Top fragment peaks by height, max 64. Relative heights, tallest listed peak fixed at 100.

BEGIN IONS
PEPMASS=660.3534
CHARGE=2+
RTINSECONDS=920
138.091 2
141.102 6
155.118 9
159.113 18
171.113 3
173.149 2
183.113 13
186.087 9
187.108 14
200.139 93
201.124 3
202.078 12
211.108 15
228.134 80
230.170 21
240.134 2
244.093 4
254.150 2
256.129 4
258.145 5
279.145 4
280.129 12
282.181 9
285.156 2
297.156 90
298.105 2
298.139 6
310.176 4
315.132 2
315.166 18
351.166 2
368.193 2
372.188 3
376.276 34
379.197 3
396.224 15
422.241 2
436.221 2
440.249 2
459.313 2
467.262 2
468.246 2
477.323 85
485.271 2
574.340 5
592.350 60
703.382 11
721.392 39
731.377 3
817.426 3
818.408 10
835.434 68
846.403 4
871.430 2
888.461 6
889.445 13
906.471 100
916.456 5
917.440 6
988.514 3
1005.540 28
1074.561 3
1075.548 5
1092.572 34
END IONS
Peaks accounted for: y(1)+ +K(+229.16) 376.276; y(2)+ +T 477.323; y(3)+ +D 592.350; y(4)+ +E 721.392; y(5)+ +N 835.434; y(6)+ +A 906.471; y(7)+ +V 1005.540; y(8)+ +S 1092.572; b(2)+ +NL 228.134; b(3)+ +S 315.166; b(5)+ +VA 485.271; y(2)-H2O+ 459.313; y(3)-H2O+ 574.340; y(4)-H2O+ 703.382; y(5)-H2O+ 817.426; y(5)-NH3+ 818.408; y(6)-H2O+ 888.461; y(6)-NH3+ 889.445; y(7)-NH3+ 988.514; y(8)-H2O+ 1074.561; y(8)-NH3+ 1075.548; b(2)-NH3+ 211.108; b(3)-H2O+ 297.156; b(3)-NH3+ 298.139; b(4)-H2O+ 396.224; b(5)-H2O+ 467.262; b(5)-NH3+ 468.246; a(2)+ 200.139; int(SV-CO) 159.113; int(VA) 171.113; int(LS-H2O) 183.113; int(AN) 186.087; int(SV) 187.108; int(LS) 201.124; int(SVA-H2O) 240.134; int(NE) 244.093; int(SVA) 258.145; int(VAN) 285.156; int(ANE) 315.132; int(SVAN) 372.188; tag ion 230.170
Putative IDs:
1. NLSVANEDTK(+229.16) (confidence 99%)
PTMs: a TMT 6/10/11-plex tag on K10
Precursor error: -0.7 ppm
Bonds covered: 8 of 9
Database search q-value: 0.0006
Precursor neutral mass: 1318.692 Da

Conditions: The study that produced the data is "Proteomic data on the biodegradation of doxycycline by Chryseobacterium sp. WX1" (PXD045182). The biological source of the sample is Chryseobacterium sp. P567. Conditions of this sample: strain: WX1; material: cells; time: 24 h; medium: doxycycline degradation medium. The digesting enzyme was trypsin. These are HCD spectra acquired on Orbitrap Exploris 480.